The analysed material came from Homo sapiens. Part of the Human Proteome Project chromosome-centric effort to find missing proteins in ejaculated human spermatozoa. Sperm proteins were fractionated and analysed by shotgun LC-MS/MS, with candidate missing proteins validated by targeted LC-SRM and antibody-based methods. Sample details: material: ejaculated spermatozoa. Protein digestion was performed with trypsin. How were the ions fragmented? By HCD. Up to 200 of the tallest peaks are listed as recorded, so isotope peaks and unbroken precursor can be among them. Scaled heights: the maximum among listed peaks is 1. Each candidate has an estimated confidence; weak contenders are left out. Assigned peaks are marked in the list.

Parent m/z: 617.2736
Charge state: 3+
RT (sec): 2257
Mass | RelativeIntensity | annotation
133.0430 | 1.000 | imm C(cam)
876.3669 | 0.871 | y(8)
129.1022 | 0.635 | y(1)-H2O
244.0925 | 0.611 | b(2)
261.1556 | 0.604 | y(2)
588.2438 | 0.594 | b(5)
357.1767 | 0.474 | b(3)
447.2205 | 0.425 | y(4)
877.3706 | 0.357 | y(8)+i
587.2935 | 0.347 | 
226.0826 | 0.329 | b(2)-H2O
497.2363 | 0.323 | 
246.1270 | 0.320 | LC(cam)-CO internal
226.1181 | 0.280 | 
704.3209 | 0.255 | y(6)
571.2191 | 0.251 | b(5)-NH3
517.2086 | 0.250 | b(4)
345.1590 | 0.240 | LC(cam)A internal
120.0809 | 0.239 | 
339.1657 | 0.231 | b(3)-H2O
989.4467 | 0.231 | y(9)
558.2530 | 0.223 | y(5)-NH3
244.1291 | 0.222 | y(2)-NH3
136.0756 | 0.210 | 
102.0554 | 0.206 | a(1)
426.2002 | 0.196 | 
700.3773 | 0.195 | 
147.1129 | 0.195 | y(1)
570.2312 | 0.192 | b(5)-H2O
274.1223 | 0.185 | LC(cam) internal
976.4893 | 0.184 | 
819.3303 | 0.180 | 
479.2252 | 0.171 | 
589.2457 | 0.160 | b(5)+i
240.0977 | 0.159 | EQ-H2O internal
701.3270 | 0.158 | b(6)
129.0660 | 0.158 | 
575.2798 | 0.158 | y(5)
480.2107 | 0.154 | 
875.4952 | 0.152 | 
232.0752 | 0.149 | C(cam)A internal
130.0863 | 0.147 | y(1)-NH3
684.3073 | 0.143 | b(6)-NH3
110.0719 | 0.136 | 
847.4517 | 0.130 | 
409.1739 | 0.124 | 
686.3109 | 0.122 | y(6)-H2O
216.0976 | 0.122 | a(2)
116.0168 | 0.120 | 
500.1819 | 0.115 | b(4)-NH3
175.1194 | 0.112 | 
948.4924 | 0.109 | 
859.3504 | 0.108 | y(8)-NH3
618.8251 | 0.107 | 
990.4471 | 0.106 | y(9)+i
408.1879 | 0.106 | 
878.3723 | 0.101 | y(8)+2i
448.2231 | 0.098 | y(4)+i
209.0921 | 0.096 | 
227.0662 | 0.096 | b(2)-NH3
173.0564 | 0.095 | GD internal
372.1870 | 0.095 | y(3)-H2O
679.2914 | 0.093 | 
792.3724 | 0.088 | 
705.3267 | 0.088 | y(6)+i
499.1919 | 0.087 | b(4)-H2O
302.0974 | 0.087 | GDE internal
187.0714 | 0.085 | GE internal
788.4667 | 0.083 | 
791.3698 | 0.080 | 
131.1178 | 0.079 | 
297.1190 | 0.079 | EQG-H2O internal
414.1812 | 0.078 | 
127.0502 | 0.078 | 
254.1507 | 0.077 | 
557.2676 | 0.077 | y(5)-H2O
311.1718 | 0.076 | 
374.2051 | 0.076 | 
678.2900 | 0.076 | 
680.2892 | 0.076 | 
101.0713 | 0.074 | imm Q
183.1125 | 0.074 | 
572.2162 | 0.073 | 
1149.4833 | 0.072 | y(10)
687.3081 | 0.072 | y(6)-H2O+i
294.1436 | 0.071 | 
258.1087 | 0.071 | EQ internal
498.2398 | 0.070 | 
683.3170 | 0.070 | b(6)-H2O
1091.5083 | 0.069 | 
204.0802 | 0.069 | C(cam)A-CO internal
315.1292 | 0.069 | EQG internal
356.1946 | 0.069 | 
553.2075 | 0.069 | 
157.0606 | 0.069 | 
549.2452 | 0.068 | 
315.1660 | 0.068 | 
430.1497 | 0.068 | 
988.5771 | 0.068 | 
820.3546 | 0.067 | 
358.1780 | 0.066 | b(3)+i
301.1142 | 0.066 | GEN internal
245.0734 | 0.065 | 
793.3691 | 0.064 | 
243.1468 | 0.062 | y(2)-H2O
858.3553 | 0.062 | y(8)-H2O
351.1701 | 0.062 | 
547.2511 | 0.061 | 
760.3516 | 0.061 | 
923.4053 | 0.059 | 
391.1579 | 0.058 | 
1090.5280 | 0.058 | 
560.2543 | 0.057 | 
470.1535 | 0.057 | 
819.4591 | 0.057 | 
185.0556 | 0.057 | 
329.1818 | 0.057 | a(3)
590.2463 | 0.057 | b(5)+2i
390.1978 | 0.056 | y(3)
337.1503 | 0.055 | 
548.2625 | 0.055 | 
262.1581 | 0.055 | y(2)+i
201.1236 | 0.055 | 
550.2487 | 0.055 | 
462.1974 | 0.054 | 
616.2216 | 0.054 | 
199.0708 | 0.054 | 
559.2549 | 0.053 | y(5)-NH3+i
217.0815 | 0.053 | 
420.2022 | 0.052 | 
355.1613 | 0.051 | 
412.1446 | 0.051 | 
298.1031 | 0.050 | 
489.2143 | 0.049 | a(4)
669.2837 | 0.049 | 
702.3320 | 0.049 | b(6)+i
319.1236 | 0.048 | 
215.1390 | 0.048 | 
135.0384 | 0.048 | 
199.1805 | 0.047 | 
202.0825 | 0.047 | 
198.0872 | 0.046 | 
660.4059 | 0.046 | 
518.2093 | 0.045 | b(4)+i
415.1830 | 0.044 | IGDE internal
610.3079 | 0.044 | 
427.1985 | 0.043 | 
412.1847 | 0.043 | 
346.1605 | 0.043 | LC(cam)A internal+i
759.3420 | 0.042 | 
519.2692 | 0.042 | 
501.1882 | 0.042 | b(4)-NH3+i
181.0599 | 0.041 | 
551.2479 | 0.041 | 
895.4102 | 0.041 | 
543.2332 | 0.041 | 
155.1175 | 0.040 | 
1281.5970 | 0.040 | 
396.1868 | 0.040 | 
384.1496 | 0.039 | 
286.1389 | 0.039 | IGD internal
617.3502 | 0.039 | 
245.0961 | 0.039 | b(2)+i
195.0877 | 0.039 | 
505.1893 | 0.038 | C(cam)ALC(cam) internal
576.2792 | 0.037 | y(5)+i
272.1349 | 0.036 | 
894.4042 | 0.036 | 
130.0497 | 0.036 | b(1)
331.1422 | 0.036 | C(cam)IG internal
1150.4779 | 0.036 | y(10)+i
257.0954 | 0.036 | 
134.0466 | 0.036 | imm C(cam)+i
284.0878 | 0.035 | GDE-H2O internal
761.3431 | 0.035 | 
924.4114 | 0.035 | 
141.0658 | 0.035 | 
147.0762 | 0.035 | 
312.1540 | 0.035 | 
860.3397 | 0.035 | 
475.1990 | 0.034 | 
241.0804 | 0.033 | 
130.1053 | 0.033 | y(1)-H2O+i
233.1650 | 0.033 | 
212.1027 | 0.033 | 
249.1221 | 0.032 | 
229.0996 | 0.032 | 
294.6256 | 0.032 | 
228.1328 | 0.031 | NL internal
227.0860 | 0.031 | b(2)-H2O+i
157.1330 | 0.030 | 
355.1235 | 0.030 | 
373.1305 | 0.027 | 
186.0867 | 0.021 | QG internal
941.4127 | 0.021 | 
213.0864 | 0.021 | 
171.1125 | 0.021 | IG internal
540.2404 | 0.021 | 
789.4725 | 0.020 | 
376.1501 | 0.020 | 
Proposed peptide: (ac)-SNLC(cam)ALC(cam)IGDEQGENK - 99%
PTMs: acetylation on the N-terminus, carbamidomethylation on C4 and carbamidomethylation on C7 | Chemical formula: C73H120N22O30S2 | Calculated monoisotopic mass: 1848.7982 Da | Error: +0.4 ppm | Explained intensity: 60% | Source protein: Lactotransferrin (LTF, P02788) | Observed mass: 1848.799 Da